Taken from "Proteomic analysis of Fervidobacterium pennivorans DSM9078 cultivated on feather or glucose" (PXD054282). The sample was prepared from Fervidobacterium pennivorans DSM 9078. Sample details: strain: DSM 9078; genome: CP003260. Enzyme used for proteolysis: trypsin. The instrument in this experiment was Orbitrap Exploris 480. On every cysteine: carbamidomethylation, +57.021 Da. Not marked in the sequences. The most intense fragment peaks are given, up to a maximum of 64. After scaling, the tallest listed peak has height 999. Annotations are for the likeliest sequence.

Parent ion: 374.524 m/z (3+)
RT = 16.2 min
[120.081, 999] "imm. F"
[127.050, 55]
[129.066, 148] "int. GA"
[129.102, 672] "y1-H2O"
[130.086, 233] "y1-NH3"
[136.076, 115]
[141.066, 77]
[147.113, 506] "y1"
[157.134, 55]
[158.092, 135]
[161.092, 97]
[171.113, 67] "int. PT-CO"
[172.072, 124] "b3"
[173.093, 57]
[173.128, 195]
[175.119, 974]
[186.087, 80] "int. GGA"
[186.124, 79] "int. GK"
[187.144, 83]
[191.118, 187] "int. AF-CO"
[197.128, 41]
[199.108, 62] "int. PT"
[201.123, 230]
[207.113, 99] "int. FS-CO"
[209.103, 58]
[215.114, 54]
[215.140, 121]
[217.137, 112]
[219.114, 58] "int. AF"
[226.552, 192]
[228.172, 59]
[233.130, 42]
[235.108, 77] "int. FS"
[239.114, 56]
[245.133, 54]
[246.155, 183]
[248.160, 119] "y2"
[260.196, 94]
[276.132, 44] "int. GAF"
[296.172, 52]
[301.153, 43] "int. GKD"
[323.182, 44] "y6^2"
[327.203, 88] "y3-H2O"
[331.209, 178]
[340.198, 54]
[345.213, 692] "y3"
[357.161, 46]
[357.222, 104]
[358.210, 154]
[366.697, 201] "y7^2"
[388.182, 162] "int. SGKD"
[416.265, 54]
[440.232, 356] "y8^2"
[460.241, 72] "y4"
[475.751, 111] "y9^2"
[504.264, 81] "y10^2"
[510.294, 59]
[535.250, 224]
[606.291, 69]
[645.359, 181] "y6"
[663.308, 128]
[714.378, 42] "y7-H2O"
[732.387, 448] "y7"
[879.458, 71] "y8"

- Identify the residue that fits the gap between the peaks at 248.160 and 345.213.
  With a residue mass of 97.053, proline (P) matches the gap of 97.053.

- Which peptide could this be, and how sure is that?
  1) GGGAFSGKDPTK (confident)

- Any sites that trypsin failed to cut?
  1 (after K8).